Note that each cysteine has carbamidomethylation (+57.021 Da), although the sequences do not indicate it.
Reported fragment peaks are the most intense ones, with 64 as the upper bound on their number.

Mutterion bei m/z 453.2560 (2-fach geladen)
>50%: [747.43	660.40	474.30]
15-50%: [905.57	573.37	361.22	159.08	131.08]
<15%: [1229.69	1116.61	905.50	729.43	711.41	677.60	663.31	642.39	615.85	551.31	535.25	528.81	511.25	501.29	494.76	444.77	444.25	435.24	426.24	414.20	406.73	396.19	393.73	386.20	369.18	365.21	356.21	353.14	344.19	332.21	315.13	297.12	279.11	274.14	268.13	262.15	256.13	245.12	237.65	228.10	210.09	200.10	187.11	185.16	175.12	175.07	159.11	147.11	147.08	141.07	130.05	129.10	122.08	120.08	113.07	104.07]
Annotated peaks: 175.12 is y1, 262.15 is y2, 361.22 is y3, 474.30 is y4, 237.65 is y4²⁺, 573.37 is y5, 660.40 is y6, 747.43 is y7, 159.08 is b2, 245.12 is y2-NH3, 344.19 is y3-NH3, 642.39 is y6-H2O, 729.43 is y7-H2O, 365.21 is y7-H2O²⁺, 141.07 is b2-H2O, 228.10 is b3-H2O, 315.13 is b4-H2O, 414.20 is b5-H2O, 131.08 is a2, 444.25 is precursor-H2O²⁺, 905.50 is precursor, 147.08 is SS-CO internal, 159.11 is SV-CO internal, 175.07 is SS internal, 187.11 is SV internal, 256.13 is SSV-H2O internal, 274.14 is SSV internal
Best candidate: GTSSVIVSR (confidence 0.99)
Calculated monoisotopic mass: 904.4978 Da
Error: -0.4 ppm
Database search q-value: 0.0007
Protein match: F-box/WD repeat-containing protein 11 (FBXW11, Q9UKB1)
Protein positions: 53-61
Neutral mass: 904.497 Da

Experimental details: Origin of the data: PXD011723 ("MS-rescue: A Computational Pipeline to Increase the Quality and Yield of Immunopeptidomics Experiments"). The sample comes from Homo sapiens. The sample: strain: Jurkat; material: cells; health: T-cell acute lymphoblastic leukemia; treatment: lysis with sodium deoxycholate; dose: 0.25% (w/v); extract: HLA class I immunoprecipitation (W6/32); fraction: pooled even fractions. The spectra come from peptides that were not subjected to protease digestion. Recorded on Orbitrap Fusion Lumos.